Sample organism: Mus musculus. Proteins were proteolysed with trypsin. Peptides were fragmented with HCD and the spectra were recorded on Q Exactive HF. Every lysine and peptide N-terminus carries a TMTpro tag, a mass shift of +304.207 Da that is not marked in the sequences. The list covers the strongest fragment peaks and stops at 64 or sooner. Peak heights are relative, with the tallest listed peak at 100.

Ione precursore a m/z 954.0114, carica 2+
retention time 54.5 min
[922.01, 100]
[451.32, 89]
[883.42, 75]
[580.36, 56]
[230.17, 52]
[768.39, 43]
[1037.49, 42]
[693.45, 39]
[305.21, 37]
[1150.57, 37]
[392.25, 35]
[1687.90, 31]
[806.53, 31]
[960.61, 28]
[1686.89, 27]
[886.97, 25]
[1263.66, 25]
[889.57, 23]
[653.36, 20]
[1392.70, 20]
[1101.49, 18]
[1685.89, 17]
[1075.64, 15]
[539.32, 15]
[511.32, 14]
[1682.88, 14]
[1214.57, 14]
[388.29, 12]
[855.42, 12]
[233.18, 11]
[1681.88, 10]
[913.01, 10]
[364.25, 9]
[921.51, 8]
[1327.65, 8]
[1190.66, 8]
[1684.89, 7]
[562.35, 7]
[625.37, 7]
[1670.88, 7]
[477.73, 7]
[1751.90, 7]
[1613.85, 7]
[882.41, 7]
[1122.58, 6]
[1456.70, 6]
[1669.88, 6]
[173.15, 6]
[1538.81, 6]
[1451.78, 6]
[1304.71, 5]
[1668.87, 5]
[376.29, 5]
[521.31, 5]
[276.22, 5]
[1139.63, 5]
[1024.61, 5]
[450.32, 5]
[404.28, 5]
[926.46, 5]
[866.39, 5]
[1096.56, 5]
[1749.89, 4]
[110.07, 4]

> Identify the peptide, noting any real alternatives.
{"SFNDDAM(ox)LIEK": "99%"}

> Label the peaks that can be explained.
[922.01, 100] precursor-CH4SO^2
[451.32, 89] y1
[883.42, 75] b5
[580.36, 56] y2
[230.17, 52] ?
[768.39, 43] b4
[1037.49, 42] b7-CH4SO
[693.45, 39] y3
[305.21, 37] tag ion
[1150.57, 37] b8-CH4SO
[392.25, 35] b1
[1687.90, 31] ?
[806.53, 31] y4
[960.61, 28] y6-CH4SO
[1686.89, 27] ?
[886.97, 25] ?
[1263.66, 25] b9-CH4SO
[889.57, 23] y5-CH4SO
[653.36, 20] b3
[1392.70, 20] b10-CH4SO
[1101.49, 18] b7
[1685.89, 17] ?
[1075.64, 15] y7-CH4SO
[539.32, 15] b2
[511.32, 14] a2
[1682.88, 14] ?
[1214.57, 14] b8
[388.29, 12] ?
[855.42, 12] a5
[233.18, 11] ?
[1681.88, 10] ?
[913.01, 10] ?
[364.25, 9] a1
[921.51, 8] ?
[1327.65, 8] b9
[1190.66, 8] y8-CH4SO
[1684.89, 7] ?
[562.35, 7] y2-H2O
[625.37, 7] a3
[1670.88, 7] ?
[477.73, 7] ?
[1751.90, 7] ?
[1613.85, 7] ?
[882.41, 7] ?
[1122.58, 6] ?
[1456.70, 6] b10
[1669.88, 6] ?
[173.15, 6] ?
[1538.81, 6] ?
[1451.78, 6] y10-CH4SO
[1304.71, 5] y9-CH4SO
[1668.87, 5] ?
[376.29, 5] ?
[521.31, 5] b2-H2O
[276.22, 5] ?
[1139.63, 5] y7
[1024.61, 5] y6
[450.32, 5] ?
[404.28, 5] ?
[926.46, 5] ?
[866.39, 5] b5-NH3
[1096.56, 5] ?
[1749.89, 4] ?
[110.07, 4] ?